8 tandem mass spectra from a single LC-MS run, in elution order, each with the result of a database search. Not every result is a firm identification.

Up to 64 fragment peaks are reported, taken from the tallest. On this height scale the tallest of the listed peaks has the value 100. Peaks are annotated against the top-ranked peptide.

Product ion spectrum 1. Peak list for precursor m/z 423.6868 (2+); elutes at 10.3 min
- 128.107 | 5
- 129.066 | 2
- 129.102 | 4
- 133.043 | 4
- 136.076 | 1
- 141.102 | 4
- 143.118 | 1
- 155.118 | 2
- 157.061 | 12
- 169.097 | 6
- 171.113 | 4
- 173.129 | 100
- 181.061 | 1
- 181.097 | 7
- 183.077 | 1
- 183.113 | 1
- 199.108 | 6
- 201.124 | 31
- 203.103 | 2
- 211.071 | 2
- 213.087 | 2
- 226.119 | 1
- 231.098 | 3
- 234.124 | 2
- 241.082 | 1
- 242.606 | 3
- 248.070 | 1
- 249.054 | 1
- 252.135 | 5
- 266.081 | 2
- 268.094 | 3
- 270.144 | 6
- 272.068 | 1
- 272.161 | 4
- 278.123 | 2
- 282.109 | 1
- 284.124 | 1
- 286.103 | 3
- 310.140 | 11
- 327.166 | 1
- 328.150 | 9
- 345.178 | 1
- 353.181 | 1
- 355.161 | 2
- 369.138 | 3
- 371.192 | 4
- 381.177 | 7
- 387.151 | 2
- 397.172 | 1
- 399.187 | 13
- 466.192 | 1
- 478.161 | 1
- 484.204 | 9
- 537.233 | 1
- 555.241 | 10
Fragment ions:
  133.043 immonium C(cam)
  141.102 internal-AP-CO
  143.118 internal-VA-CO
  169.097 internal-AP
  171.113 internal-VA
  173.129 a2
  181.097 internal-PT(-18.01)
  183.113 b2-H2O
  201.124 b2
  213.087 internal-T(-18.01)E
  234.124 internal-APT(-18.01)-H2O
  248.070 y2-H2O
  252.135 internal-APT(-18.01)
  266.081 y2
  272.161 b3
  310.140 internal-PT(-18.01)E
  381.177 internal-APT(-18.01)E
  478.161 y4
Top hit: TVAPT(-18.01)EC(+57.02)S [uncertain] or TVAPTE(-18.01)C(+57.02)S [outside chance]
Same sequence; the site is what is uncertain.

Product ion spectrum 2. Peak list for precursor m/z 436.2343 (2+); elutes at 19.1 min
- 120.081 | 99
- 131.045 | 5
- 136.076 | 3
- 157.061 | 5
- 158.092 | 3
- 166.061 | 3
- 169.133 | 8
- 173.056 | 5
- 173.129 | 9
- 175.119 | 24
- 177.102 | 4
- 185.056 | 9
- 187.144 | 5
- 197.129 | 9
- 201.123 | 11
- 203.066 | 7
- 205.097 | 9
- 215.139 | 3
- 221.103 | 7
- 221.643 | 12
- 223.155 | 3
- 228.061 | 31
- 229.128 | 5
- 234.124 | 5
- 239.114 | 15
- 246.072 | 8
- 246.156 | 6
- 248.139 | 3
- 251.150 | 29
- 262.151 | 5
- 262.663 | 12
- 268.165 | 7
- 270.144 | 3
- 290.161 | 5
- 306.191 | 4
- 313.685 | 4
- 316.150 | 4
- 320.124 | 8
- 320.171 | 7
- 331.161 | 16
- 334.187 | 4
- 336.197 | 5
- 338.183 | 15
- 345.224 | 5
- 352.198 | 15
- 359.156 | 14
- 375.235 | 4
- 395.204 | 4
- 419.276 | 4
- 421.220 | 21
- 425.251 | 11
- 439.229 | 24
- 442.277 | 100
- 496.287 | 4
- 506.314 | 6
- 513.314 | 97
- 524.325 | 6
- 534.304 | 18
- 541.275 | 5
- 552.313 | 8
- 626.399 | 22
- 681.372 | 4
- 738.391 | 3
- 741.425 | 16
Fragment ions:
  131.045 b1
  158.092 y1-NH3
  169.133 internal-PV-CO
  175.119 y1
  197.129 internal-PV
  221.643 y4++
  228.061 b2-H2O
  229.128 y2-NH3
  246.072 b2
  246.156 y2
  268.165 internal-APV
  331.161 a3
  345.224 y3
  359.156 b3
  425.251 y4-NH3
  442.277 y4
  496.287 y5-NH3
  513.314 y5
  626.399 y6
  741.425 y7
Top hit: (+43.01)-SDIAPVAR [probable]

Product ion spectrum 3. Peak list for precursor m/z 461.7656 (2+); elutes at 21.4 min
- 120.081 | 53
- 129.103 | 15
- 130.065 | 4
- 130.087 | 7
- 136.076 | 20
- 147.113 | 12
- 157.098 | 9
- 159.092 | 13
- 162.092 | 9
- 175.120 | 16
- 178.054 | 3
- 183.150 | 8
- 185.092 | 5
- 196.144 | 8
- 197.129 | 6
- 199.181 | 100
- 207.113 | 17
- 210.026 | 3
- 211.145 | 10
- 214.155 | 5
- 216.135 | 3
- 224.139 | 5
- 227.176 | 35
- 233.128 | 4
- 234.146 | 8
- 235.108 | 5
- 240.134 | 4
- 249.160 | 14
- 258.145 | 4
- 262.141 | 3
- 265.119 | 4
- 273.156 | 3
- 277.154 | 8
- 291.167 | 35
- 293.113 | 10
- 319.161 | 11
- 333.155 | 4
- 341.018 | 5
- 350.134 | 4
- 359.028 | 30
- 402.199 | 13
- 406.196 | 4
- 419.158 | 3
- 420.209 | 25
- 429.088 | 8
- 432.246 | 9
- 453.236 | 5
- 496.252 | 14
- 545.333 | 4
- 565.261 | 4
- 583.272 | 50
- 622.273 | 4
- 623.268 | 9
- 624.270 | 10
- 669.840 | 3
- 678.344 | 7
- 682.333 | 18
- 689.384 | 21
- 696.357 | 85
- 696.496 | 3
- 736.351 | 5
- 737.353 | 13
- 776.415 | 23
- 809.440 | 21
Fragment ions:
  129.103 y1-H2O
  130.087 y1-NH3
  136.076 immonium Y
  147.113 y1
  199.181 a2
  227.176 b2
  234.146 b4-NH3++
  258.145 y2-H2O
  678.344 y5-H2O
  696.357 y5
  776.415 b6
  809.440 y6
Top hit: LLKEYEK [outside chance] or LLS(+27.99)AIYSK [outside chance]
Another sequence also explains some of the peaks.

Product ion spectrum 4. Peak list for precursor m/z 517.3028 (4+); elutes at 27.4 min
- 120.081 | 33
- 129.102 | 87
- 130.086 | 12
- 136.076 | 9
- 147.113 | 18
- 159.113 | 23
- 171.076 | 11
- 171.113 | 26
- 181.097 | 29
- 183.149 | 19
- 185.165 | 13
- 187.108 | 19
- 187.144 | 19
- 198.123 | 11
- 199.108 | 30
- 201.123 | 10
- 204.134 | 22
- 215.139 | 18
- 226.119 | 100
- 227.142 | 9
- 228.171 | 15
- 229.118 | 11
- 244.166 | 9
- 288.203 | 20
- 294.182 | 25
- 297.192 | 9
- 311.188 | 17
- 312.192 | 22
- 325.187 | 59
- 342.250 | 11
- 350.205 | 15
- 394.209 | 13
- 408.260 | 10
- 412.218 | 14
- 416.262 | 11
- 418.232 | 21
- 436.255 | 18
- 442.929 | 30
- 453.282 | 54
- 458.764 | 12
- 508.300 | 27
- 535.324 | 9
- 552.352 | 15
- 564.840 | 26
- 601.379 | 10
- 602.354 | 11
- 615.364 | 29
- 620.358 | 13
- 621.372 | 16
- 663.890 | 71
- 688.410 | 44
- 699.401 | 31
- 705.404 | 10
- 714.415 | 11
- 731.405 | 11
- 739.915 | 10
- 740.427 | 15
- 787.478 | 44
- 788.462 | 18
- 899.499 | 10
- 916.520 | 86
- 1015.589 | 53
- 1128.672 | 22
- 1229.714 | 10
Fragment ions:
  129.102 y1-H2O
  130.086 y1-NH3
  147.113 y1
  159.113 y3++
  171.113 internal-LG
  181.097 internal-TP-H2O
  187.108 y2-NH3
  187.144 internal-TL-CO
  198.123 internal-PQ-CO
  199.108 internal-TP
  201.123 internal-VE-CO
  204.134 y2
  215.139 internal-TL
  226.119 internal-PQ
  227.142 b4++
  228.171 b2
  229.118 internal-VE
  294.182 internal-PTL-H2O
  311.188 b6-H2O++
  312.192 internal-PTL
  325.187 internal-VPQ
  412.218 internal-PQVS
  436.255 b4-NH3
  442.929 y12+++
  453.282 b4
  458.764 y8++
  508.300 y9++
  535.324 b5-NH3
  552.352 b5
  564.840 y10++
  601.379 y5
  615.364 y11++
  621.372 b6-H2O
  663.890 y12++
  688.410 y6
  705.404 y13-H2O++
  714.415 y13++
  740.427 b7
  787.478 y7
  899.499 y8-NH3
  916.520 y8
  1015.589 y9
  1128.672 y10
  1229.714 y11
Top hit: KVPQVSTPTLVEVSR(+14.02)NLGK [probable]

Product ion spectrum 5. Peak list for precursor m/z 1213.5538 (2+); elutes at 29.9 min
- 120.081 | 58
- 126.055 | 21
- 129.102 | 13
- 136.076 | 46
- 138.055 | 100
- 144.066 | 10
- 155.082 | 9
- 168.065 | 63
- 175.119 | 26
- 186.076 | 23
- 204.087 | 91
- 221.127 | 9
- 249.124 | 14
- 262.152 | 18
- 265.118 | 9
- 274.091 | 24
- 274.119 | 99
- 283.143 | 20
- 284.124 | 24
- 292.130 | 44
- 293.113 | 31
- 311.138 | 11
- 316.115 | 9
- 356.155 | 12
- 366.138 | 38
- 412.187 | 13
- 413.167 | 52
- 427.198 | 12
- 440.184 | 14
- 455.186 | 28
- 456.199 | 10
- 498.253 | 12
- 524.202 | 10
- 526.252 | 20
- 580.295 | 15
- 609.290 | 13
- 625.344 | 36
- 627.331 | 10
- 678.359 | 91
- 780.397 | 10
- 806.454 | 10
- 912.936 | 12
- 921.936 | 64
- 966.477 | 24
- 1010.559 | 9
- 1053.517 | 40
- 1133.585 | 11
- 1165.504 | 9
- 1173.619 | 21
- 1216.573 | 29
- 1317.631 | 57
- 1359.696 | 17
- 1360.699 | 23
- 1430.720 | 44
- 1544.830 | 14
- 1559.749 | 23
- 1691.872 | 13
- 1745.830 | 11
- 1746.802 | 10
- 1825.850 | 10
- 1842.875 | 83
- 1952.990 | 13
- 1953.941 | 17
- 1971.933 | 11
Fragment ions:
  120.081 immonium F
  136.076 immonium Y
  155.082 internal-PG
  175.119 y1
  262.152 y2
  265.118 internal-TY
  274.119 b2-H2O
  283.143 internal-FY-CO
  284.124 internal-EPG
  292.130 b2
  293.113 internal-YE
  311.138 internal-FY
  316.115 internal-GEE
  413.167 internal-EPGE
  427.198 a3
  440.184 internal-FYE
  455.186 b3
  526.252 internal-PGEEI
  678.359 y6
  806.454 y7
  912.936 y16-H2O++
  921.936 y16++
  966.477 y8
  1053.517 y9
  1216.573 y10
  1317.631 y11
  1430.720 y12
  1559.749 y13
  1745.830 y15
  1825.850 y16-NH3
  1842.875 y16
  1971.933 y17
Top hit: (+43.01)-TFYEPGEEITYSC(+57.02)KPGYVSR [probable]

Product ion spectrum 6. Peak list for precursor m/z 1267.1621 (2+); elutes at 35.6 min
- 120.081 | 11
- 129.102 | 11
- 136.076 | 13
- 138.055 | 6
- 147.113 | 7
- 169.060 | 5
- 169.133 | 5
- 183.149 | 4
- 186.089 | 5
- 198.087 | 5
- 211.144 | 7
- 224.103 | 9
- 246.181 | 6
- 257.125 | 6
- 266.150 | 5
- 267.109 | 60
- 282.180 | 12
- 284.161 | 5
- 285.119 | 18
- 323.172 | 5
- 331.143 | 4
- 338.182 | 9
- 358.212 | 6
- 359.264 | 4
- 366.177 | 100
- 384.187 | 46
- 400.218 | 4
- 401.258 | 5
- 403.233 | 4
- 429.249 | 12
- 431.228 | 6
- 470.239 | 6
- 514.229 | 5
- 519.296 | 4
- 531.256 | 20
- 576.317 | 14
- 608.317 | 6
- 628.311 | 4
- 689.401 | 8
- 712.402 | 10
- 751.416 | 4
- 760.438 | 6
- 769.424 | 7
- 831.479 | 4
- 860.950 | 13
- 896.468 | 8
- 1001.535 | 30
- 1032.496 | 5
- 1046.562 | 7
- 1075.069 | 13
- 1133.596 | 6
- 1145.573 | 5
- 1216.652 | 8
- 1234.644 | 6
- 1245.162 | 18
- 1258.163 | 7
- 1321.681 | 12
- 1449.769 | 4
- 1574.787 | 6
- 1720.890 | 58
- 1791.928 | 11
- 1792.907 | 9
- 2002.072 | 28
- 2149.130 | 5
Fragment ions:
  120.081 immonium F
  129.102 y1-H2O
  147.113 y1
  246.181 y2
  266.150 b3-H2O
  284.161 b3
  359.264 y3
  403.233 a4
  431.228 b4
  519.296 y4
  576.317 y5
  689.401 y6
  712.402 b7
  760.438 y7
  831.479 y8
  1046.562 y11
  1133.596 y12
  1234.644 y13
  1321.681 y14
Top hit: PSVFPLAPC(+57.02)SRSTSGGTAALGC(+57.02)LVK [probable]

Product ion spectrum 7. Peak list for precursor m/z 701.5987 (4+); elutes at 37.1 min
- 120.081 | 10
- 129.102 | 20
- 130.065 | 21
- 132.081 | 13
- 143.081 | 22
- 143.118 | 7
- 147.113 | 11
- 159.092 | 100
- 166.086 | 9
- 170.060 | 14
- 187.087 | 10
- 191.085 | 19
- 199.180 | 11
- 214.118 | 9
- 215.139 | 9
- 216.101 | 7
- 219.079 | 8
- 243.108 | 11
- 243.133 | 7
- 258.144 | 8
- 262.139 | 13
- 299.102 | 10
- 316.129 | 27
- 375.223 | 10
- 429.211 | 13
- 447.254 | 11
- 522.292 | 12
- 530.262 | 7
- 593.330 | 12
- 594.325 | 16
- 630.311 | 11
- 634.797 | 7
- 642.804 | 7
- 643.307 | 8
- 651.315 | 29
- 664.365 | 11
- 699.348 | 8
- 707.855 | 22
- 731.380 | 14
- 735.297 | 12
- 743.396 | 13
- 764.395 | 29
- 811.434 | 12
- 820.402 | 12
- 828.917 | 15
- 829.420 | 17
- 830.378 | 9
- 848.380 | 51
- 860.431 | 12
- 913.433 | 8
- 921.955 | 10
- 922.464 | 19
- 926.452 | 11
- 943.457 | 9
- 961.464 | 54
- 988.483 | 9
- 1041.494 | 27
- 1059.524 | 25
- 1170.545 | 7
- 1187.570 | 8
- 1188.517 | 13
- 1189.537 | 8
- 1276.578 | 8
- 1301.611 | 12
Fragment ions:
  120.081 immonium F
  129.102 y1-H2O
  147.113 y1
  159.092 immonium W
  215.139 internal-D(+14.02)L-CO
  243.108 internal-NQ
  243.133 internal-D(+14.02)L
  258.144 internal-KE
  262.139 y2
  316.129 internal-WE
  429.211 internal-IWE
  447.254 y4
  530.262 y9++
  594.325 y5
  642.804 y11-NH3++
  643.307 y11-NH3++ iso1
  651.315 y11++
  699.348 y12-NH3++
  707.855 y12++
  731.380 y6
  735.297 b7
  764.395 y13++
  820.402 y14-NH3++
  828.917 y14++
  829.420 y14++ iso1
  830.378 b8-H2O
  848.380 b8
  860.431 y7
  913.433 y15-NH3++
  921.955 y15++
  922.464 y15++ iso1
  943.457 b9-H2O
  961.464 b9
  988.483 y8
  1041.494 y9-H2O
  1059.524 y9
  1170.545 y10-NH3
  1187.570 y10
  1276.578 b11
  1301.611 y11
Top hit: SM(+15.99)GGKED(+14.02)LIWELLNQAQEHFGKDK [outside chance] or SM(+15.99)GGKE(+14.02)DLIWELLNQAQEHFGKDK [outside chance] or SM(+15.99)GGK(+14.02)EDLIWELLNQAQEHFGKDK [outside chance]
Same sequence; the site is what is uncertain.

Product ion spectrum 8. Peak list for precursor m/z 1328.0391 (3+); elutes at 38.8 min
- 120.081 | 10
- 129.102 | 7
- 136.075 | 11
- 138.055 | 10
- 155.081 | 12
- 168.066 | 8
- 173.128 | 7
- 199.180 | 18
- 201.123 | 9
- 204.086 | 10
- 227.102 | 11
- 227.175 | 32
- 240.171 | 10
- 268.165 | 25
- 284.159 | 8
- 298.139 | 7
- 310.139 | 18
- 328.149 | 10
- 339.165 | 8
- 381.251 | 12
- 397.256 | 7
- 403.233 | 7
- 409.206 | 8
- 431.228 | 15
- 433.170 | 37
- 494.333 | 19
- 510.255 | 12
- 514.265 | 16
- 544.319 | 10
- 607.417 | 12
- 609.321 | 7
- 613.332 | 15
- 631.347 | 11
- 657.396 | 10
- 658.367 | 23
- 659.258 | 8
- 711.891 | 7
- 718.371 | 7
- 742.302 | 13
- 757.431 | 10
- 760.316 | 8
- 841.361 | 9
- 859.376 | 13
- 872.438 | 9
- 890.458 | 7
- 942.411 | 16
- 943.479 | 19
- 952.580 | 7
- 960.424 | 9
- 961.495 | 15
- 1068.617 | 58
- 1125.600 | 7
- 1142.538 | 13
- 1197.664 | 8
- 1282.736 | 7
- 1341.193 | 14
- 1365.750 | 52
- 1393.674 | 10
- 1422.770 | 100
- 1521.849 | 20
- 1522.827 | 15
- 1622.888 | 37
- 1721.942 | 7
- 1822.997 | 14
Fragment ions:
  120.081 immonium F
  129.102 y1-H2O
  136.075 immonium Y
  155.081 internal-PG
  173.128 internal-TV-CO
  199.180 a2
  201.123 internal-TV
  227.102 internal-PE
  227.175 b2
  268.165 internal-LPG
  298.139 internal-PAE
  310.139 internal-PET-H2O
  328.149 internal-PET
  381.251 internal-LLPG
  397.256 y3
  431.228 internal-PGIY
  433.170 internal-PGYD
  494.333 b5
  544.319 y4
  607.417 b6
  609.321 internal-PAEPTL
  631.347 internal-PGIYTV
  658.367 y5
  711.891 y13++
  757.431 y6
  952.580 b9-H2O
  1068.617 y9
  1197.664 y10
  1282.736 b13-H2O
  1341.193 y25++
  1365.750 y12
  1422.770 y13
  1521.849 y14
  1622.888 y15
  1721.942 y16
  1822.997 y17
Top hit: LLLPGIYTVSATAPGYDPETVTVTVGPAEPTLVNFHLK as its M+1 isotope [probable]

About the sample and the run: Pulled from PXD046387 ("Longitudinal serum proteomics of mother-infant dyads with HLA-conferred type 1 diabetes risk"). The sample was sourced from Homo sapiens. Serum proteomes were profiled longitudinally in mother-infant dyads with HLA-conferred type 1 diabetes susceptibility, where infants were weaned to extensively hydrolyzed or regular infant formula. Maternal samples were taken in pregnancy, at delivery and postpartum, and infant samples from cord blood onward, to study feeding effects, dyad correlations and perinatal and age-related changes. Experimental condition: material: cord blood serum; clinical group: HLA-conferred type 1 diabetes risk; time: birth. Digested with trypsin. Instrument: Q Exactive HF, HCD.